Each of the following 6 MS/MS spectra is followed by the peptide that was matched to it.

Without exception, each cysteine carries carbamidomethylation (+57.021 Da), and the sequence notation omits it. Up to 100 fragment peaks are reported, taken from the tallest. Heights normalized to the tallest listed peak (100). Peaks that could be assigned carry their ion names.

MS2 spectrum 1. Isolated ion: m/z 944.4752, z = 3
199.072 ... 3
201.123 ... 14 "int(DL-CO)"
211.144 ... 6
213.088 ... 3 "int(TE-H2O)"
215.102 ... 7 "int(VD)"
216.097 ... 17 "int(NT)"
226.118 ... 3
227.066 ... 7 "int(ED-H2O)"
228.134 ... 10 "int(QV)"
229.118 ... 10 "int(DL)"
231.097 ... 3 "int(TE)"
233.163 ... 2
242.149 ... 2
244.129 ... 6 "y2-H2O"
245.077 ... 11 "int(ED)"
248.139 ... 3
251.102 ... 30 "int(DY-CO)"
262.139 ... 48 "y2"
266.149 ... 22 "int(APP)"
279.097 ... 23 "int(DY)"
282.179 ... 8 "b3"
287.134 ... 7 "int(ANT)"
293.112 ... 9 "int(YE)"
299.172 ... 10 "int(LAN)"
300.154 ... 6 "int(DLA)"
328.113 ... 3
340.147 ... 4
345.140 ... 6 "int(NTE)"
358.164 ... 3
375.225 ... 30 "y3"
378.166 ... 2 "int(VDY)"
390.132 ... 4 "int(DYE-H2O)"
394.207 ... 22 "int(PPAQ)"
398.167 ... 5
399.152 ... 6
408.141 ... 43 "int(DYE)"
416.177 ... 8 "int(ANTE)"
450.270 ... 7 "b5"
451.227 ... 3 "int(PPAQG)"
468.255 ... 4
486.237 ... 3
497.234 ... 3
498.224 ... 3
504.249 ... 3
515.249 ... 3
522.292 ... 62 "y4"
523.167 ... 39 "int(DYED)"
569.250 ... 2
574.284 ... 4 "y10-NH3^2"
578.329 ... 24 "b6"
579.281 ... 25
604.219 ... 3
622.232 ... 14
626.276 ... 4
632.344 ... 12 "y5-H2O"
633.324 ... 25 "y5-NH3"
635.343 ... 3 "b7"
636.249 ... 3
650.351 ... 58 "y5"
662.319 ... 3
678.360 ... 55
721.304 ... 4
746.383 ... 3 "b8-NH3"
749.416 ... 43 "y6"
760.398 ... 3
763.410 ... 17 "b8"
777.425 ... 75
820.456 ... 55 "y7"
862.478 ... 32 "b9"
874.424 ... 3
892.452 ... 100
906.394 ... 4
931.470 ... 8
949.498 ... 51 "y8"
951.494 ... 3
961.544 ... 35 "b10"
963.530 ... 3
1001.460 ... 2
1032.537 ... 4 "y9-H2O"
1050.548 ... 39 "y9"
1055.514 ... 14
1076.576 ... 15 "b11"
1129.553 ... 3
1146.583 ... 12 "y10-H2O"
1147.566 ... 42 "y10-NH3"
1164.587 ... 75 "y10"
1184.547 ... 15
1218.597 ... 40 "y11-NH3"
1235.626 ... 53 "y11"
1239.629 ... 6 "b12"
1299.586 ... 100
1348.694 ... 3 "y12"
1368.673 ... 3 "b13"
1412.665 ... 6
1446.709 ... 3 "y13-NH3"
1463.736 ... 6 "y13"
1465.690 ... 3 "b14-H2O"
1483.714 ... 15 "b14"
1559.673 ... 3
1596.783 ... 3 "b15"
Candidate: IAPPAQGQVVDYEDLANTEAVQFLDK (firm)

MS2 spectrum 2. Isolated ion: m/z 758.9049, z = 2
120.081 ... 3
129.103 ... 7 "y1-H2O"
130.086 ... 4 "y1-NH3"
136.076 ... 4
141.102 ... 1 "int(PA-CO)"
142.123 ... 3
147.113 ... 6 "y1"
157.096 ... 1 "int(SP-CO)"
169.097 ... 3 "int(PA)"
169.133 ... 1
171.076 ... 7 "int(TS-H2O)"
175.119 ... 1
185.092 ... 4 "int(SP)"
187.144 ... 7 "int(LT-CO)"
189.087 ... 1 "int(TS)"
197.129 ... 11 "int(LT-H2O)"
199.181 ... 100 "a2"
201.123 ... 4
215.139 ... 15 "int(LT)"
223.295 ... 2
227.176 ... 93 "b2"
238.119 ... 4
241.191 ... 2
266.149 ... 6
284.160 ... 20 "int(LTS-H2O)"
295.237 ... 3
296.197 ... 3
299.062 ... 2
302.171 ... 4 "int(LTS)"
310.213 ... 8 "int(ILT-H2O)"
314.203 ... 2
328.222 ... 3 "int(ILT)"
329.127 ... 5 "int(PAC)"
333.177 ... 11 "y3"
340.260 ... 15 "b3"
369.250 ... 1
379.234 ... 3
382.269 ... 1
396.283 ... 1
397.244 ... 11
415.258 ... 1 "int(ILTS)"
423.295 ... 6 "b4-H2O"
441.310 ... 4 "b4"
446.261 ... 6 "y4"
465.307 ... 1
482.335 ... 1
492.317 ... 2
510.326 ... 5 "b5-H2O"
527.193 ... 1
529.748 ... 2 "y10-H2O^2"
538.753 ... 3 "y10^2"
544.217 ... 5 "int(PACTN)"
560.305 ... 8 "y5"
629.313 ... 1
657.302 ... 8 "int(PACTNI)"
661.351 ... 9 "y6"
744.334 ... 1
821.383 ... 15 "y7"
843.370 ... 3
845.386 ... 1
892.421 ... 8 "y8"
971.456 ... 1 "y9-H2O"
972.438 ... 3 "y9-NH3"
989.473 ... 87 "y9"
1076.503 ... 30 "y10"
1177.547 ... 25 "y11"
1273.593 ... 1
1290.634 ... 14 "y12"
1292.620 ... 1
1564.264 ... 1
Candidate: LILTSPACTNIGEK (firm)

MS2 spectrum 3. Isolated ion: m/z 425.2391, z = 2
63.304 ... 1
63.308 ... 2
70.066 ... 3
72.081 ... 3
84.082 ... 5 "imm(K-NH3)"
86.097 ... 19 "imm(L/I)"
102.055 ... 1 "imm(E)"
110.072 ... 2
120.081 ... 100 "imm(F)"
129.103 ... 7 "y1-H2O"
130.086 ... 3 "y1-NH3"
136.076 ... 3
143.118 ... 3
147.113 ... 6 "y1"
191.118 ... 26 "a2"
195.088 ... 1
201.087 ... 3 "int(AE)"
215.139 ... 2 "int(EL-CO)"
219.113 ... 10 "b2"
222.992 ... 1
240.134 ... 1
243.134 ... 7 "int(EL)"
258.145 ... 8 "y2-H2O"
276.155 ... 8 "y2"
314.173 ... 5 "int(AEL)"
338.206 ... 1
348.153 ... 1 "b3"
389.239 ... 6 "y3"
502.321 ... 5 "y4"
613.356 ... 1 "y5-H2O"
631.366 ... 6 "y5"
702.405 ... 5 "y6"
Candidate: FAELLEK (firm)

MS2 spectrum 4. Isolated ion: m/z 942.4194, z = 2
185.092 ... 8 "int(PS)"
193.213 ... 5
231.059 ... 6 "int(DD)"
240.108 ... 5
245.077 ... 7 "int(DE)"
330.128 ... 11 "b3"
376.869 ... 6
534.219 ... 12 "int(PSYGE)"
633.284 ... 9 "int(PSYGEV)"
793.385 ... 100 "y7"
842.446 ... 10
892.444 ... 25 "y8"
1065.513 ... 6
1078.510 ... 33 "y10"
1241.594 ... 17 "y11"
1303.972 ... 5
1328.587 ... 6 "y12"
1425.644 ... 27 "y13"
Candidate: VDDEPSYGEVPGTEAYR (good)

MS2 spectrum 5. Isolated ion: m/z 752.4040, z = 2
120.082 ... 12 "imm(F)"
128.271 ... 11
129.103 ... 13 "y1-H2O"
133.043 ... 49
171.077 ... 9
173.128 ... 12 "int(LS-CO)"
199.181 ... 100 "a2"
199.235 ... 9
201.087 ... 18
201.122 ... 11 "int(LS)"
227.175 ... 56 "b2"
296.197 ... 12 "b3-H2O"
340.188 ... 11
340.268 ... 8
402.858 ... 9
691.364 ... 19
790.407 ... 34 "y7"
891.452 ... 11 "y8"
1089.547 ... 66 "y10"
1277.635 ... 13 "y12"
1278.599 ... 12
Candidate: ILSTPTTPNGVEFK (good)

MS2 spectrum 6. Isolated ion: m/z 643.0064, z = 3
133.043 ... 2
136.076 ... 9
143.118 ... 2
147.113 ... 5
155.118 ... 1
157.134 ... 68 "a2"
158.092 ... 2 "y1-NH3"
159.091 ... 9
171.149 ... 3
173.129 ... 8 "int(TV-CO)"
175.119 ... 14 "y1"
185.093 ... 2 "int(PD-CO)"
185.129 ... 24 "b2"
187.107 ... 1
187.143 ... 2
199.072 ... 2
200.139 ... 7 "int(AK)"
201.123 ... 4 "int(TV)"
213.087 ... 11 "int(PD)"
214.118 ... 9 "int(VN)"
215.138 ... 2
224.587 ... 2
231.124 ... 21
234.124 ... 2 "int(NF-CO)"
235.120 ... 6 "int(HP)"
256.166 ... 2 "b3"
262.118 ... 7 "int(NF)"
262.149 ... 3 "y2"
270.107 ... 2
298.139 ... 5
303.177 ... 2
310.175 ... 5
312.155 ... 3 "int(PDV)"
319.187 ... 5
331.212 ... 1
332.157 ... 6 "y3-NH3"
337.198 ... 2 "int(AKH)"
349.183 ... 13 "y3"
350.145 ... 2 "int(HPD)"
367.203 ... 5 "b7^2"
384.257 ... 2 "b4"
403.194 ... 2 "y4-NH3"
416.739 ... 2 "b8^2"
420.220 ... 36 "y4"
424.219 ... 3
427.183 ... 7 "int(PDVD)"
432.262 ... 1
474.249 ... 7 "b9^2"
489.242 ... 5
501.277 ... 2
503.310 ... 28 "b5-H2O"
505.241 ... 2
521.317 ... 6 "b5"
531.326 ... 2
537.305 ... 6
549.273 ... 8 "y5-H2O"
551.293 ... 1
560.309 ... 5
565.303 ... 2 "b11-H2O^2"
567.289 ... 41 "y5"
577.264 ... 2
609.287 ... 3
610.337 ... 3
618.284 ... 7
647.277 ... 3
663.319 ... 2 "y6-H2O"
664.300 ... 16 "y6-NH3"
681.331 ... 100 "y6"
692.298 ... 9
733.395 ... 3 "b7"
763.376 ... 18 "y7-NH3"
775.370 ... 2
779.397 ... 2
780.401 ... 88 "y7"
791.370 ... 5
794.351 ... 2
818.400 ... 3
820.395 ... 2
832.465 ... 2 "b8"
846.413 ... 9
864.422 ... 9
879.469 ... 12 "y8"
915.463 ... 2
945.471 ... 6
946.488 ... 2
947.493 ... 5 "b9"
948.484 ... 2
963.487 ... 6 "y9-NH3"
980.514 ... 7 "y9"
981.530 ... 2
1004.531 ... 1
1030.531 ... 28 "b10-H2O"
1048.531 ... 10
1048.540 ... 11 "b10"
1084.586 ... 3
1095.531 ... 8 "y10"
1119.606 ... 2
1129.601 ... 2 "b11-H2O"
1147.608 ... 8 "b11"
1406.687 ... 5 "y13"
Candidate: AIAKHPDVDTVVNFASSR (firm)

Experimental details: The sample was obtained from Verticillium dahliae JR2. Digestion was done with trypsin. Which instrument? Q Exactive HF. Processing: isotope clusters collapsed and converted to charge 1; other peaks left as measured.